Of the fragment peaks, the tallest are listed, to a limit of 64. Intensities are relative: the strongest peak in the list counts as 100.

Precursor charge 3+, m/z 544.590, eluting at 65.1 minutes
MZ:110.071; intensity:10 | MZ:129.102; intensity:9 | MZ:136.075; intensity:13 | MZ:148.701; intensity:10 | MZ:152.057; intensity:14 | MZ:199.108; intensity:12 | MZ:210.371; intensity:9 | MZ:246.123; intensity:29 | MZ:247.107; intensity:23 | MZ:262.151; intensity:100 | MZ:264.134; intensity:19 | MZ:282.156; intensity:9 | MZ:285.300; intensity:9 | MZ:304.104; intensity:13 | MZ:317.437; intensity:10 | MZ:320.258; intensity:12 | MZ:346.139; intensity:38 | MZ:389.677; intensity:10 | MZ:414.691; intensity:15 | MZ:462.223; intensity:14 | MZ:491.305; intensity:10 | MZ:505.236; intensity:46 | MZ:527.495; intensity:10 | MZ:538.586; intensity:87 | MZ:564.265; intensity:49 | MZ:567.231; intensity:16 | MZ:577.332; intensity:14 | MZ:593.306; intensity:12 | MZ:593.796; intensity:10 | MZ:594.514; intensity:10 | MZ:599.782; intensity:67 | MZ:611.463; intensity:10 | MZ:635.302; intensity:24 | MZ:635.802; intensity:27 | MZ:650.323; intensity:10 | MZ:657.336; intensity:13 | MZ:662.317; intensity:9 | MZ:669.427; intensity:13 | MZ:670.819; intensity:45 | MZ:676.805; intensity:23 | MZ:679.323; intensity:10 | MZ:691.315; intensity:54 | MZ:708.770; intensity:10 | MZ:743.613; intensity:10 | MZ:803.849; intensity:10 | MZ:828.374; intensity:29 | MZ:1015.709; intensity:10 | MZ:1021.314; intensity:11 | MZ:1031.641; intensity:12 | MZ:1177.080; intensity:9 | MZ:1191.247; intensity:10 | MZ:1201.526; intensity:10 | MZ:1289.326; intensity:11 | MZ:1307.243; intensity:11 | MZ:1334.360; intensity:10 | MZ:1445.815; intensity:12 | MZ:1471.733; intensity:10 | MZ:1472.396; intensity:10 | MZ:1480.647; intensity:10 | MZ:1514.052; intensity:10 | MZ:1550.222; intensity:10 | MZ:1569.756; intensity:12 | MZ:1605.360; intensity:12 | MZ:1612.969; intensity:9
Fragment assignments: 262.151: y2, 691.315: y6, 828.374: y7, 414.691: y7^2, 599.782: y11^2, 635.302: y12^2, 670.819: y13^2, 505.236: b5, 564.265: b10^2, 346.139: b3-NH3, 657.336: b7-H2O, 462.223: b9-H2O^2, 676.805: b13-H2O^2, 264.134: a2, 538.586: parent-H2O^3, 110.071: imm H, 136.075: imm Y, 635.802: y12^2 13C
Peptide call: QYAAAGLEHWGADSR, near certain
Formula: C71H102N22O23
Calculated monoisotopic mass: 1630.7488 Da
Matched intensity: 57%
Bond coverage: 8 of 14
Protein: tRNA-dihydrouridine(47) synthase [NAD(P)(+)] (CHLRE_04g229948v5, A0A2K3DUZ8)
Protein's organism: Chlamydomonas reinhardtii
Order taken from the database: Q1-Y2, G6-E8, G11-D13, S14-R15

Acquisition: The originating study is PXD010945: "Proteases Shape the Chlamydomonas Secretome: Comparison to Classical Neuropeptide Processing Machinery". The sample originates from Chlamydomonas reinhardtii. Recorded for this sample: material: soluble secretome of mating gametes; extract: SDS-PAGE gel slice, tryptic digest. Protease for the digest: trypsin. Acquisition was done on Orbitrap Fusion.